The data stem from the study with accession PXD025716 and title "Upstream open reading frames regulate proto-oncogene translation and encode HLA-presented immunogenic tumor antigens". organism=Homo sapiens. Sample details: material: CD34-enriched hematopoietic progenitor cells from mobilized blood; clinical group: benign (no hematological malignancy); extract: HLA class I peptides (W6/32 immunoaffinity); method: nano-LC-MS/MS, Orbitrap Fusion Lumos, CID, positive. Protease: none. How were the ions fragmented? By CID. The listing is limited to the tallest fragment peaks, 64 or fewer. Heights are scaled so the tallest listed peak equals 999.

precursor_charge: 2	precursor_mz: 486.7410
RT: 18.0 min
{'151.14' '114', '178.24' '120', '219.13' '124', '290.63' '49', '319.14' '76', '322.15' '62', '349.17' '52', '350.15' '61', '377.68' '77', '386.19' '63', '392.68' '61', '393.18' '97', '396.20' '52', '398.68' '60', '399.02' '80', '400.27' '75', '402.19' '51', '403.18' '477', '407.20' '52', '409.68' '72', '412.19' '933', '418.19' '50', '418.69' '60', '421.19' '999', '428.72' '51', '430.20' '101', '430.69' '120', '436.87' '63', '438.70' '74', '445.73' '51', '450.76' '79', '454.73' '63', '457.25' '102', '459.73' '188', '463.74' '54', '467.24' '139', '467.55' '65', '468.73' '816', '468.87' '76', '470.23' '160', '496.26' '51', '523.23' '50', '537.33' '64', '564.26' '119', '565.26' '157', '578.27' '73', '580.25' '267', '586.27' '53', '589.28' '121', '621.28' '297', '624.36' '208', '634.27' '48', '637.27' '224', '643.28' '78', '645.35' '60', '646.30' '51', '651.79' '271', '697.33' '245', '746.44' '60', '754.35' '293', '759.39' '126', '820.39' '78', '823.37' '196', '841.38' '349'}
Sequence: SPRGSPDGSL
Reliability: probable
Theoretical neutral mass: 971.4672 Da
Precursor error: +0.2 ppm
Explained intensity: 37%
Protein match: Proline-, glutamic acid- and leucine-rich protein 1 (PELP1, Q8IZL8)
Position in protein: 477-486
Order not fixed by the main ion series: S1-D7
Peak labels:
ion	m/z
y2	219.13
b7^2	349.17
b8^2	377.68
b9-H2O^2	412.19
b9^2	421.19
b5-H2O	467.24
y5-H2O	470.23
b7	697.33
b8	754.35
b9-H2O	823.37
b9	841.38